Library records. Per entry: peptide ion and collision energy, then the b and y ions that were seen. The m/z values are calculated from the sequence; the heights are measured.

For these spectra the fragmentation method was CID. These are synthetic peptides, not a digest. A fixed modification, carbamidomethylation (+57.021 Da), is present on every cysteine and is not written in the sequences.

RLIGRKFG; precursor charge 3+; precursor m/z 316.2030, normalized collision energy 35
223.108 15 y2
270.192 43 b2
298.703 28 b5^2
339.208 9 y6^2
351.203 4 y3
362.751 100 b6^2
383.277 7 b3
395.750 11 y7^2
436.285 9 b7^2
440.298 2 b4
564.325 15 y5
677.409 2 y6

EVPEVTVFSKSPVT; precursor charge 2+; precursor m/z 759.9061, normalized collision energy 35
316.187 7 y3
326.171 3 b3
403.219 4 y4
531.314 8 y5
554.282 4 b5
602.316 1 b11^2
618.346 10 y6
645.851 100 y12^2
650.843 7 b12^2
655.330 4 b6
700.377 36 b13^2
765.414 4 y7
864.483 5 y8
901.467 6 b8
965.530 10 y9
988.499 6 b9
1064.599 2 y10
1116.594 6 b10
1203.626 17 b11
1290.694 4 y12

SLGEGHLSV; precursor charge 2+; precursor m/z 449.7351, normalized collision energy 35
201.123 28 b2
205.118 2 y2
258.145 3 b3
349.677 8 y7^2
387.187 5 b4
391.196 10 b8^2
406.219 3 y8^2
512.283 9 y5
581.268 3 b6
641.325 4 y6
694.352 4 b7
698.347 100 y7
781.384 8 b8

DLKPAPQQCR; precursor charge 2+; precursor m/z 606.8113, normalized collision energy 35
344.663 3 y5^2
357.213 2 b3
428.708 12 y7^2
492.756 27 y8^2
525.303 4 b5
549.298 37 y9^2
688.320 12 y5
759.357 3 y6
856.409 100 y7

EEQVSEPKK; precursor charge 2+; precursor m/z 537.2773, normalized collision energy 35
259.092 9 b2
372.261 73 y3
408.235 18 y7^2
464.225 9 b8^2
472.756 18 y8^2
501.303 18 y4
588.335 100 y5
687.404 45 y6
702.294 9 b6
815.462 27 y7

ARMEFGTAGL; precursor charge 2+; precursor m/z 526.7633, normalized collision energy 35
189.123 30 y2
228.146 5 b2
260.160 14 y3
359.186 6 b3
361.208 7 y4
397.187 9 b7^2
418.230 20 y5
432.705 9 b8^2
461.216 100 b9^2
488.229 23 b4
491.245 9 y9^2
565.298 19 y6
635.297 19 b5
692.318 11 b6
694.341 2 y7
793.366 34 b7
825.381 8 y8
864.403 79 b8
921.425 43 b9

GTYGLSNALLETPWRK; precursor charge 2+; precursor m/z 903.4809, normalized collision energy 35
303.214 2 y2
379.161 2 b4
489.293 3 y3
492.245 3 b5
521.806 1 y8^2
557.324 3 y9^2
579.277 1 b6
586.346 74 y4
614.346 2 y10^2
657.862 18 y11^2
687.394 100 y5
714.404 10 y12^2
742.915 37 y13^2
764.357 10 b8
816.436 62 y6
824.446 47 y14^2
830.428 12 b15^2
874.970 14 y15^2
877.441 10 b9
929.520 62 y7
990.525 10 b10
1042.604 42 y8
1113.641 26 y9
1119.568 13 b11
1220.616 11 b12
1227.684 28 y10
1314.716 42 y11
1427.801 5 y12
1484.822 5 y13
1503.748 1 b14
1659.849 6 b15

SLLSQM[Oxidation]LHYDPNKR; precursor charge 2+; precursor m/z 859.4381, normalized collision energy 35
514.310 100 y4
629.337 10 y5
702.838 8 y11^2
759.380 8 y12^2
789.417 2 b7
792.400 15 y6
815.922 2 y13^2
926.476 8 b8
929.459 15 y7
1042.543 8 y8
1089.540 10 b9
1189.578 2 y9
1204.567 67 b10
1543.757 8 b13

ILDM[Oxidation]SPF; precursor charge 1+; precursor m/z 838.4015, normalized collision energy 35
263.139 16 y2
342.202 7 b3
350.171 19 y3
489.238 21 b4
497.206 6 y4
576.270 100 b5
612.233 18 y5
673.323 10 b6
725.317 4 y6

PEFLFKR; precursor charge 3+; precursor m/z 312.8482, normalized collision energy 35
175.119 37 y1
225.645 30 y3^2
227.103 24 b2
282.187 13 y4^2
303.214 80 y2
355.721 80 y5^2
374.171 46 b3
420.242 100 y6^2
450.282 70 y3
487.255 33 b4
563.366 22 y4

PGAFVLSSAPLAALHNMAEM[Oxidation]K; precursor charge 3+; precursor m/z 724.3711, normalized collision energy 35
226.119 6 b3
294.148 3 y2
313.138 1 y5^2
373.187 17 b4
423.191 3 y3
438.689 3 y7^2
472.255 22 b5
494.228 4 y4
495.231 3 y8^2
530.749 3 y9^2
566.268 8 y10^2
585.340 21 b6
622.810 10 y11^2
625.268 10 y5
671.336 16 y12^2
672.372 12 b7
706.855 100 y13^2
716.901 3 b15^2
739.311 5 y6
750.371 20 y14^2
759.404 6 b8
773.922 3 b16^2
793.887 57 y15^2
830.441 4 b9
839.443 2 b17^2
850.429 79 y16^2
874.961 4 b18^2
876.370 15 y7
899.963 38 y17^2
927.493 3 b10
939.483 13 b19^2
973.497 25 y18^2
989.454 7 y8
1009.016 8 y19^2
1013.000 3 b20^2
1037.527 14 y20^2
1040.578 2 b11
1060.491 4 y9
1131.529 4 y10
1182.652 3 b13
1244.613 1 y11
1341.665 4 y12